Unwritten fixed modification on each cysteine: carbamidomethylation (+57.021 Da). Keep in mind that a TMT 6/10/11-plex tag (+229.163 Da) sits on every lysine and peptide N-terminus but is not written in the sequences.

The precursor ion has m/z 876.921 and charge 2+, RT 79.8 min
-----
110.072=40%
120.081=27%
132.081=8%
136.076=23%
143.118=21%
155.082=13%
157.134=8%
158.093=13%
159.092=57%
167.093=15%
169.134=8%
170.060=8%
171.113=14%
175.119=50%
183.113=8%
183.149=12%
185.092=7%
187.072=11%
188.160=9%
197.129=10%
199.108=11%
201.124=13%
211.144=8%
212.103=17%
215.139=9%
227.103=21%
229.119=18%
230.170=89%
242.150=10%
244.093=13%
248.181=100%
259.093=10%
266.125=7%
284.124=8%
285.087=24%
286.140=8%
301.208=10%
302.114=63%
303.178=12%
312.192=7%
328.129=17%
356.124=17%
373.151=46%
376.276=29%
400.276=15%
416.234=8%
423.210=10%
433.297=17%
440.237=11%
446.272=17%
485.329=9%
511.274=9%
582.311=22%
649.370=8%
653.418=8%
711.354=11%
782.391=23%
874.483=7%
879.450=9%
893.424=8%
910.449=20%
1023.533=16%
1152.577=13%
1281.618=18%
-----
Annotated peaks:
y1 +R	175.119
y2 +Q	303.178
b1 +A	301.208
b2 +D	416.234
y1-NH3	158.093
imm. Y	136.076
cleaved tag	230.170
Candidate: ADSERQNQEYQR
Confidence: 0.90
Modifications: only the fixed ones
Chemical formula: C68[13C]4H114N23[15N]O27
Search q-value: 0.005
Order not shown by the fragments: S3-Y10

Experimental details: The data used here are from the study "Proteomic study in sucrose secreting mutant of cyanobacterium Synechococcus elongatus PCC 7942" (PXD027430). Taxonomy: Synechococcus elongatus PCC 7942 = FACHB-805. Sample details: strain: PCC 7942. The protease used was trypsin. Source instrument: Q Exactive HF.